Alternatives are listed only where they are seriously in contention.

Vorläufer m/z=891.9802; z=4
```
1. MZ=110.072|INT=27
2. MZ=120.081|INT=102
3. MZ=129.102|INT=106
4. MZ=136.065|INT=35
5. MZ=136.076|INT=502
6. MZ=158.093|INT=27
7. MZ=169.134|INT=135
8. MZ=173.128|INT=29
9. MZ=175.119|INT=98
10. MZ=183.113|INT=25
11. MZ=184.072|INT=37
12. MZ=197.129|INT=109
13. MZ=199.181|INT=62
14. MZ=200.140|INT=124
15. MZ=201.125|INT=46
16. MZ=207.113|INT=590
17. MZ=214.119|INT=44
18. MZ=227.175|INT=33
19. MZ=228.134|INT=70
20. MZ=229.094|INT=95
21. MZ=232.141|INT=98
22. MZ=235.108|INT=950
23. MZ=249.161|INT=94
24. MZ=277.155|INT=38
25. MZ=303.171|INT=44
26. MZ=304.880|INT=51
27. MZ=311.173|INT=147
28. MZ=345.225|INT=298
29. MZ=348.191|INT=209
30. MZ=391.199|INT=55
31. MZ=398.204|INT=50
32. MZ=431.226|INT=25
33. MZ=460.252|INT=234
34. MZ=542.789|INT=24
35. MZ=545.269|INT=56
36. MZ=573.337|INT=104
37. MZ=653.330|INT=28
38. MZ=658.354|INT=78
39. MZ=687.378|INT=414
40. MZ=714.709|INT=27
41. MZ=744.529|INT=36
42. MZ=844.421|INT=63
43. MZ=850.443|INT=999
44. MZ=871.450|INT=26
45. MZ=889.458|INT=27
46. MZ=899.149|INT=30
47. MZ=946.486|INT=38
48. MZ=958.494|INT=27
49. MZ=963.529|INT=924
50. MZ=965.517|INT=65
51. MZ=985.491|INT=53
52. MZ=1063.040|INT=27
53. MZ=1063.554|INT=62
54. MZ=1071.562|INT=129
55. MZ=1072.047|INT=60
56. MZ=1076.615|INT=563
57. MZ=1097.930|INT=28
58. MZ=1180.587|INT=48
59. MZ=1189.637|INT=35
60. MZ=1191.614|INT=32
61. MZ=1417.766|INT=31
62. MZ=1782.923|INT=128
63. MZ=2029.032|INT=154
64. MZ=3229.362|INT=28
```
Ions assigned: {"imm. F": 120.081, "imm. Y": 136.076, "y1-NH3": 158.093, "internal-PV-CO": 169.134, "internal-TV-CO": 173.128, "y1": 175.119, "internal-TV-H2O": 183.113, "internal-PV": 197.129, "internal-LL-CO": 199.181, "internal-IN-CO": 200.140, "internal-TV": 201.125, "a2": 207.113, "internal-VN": 214.119, "internal-LL": 227.175, "internal-IN": 228.134, "internal-NN": 229.094, "y2": 232.141, "b2": 235.108, "internal-YL-CO": 249.161, "internal-YL": 277.155, "internal-PVN": 311.173, "y3": 345.225, "b3": 348.191, "internal-LYN": 391.199, "internal-PVNS": 398.204, "y4": 460.252, "internal-PVNSF": 545.269, "y5": 573.337, "b6": 658.354, "y6": 687.378, "y7": 850.443, "b18-H2O++": 958.494, "y8": 963.529, "y9": 1076.615, "b11": 1191.614}
Candidates:
#1 AYLPVNSFLGETVDGIKETINNLLLYNIDLGR (high, 90%)
PTMs: none | Formula: C162H258N40O50 | Error: +1.2 ppm | Share of listed intensity explained: 84% | Protein: Ribosomal protein L11 methyltransferase (prmA, P54460) | Protein positions: 66-97 | Species: Bacillus subtilis | Neutral mass: 3563.892 Da

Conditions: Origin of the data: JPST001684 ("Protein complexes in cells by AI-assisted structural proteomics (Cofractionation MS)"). Organism of origin: Bacillus subtilis subsp. subtilis str. 168. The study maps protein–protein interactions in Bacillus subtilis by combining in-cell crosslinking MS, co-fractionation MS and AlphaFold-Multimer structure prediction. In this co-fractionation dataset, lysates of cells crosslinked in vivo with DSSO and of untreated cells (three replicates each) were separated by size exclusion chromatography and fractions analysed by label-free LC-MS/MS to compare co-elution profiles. Digested with trypsin. Tandem mass spectra were obtained on Q Exactive.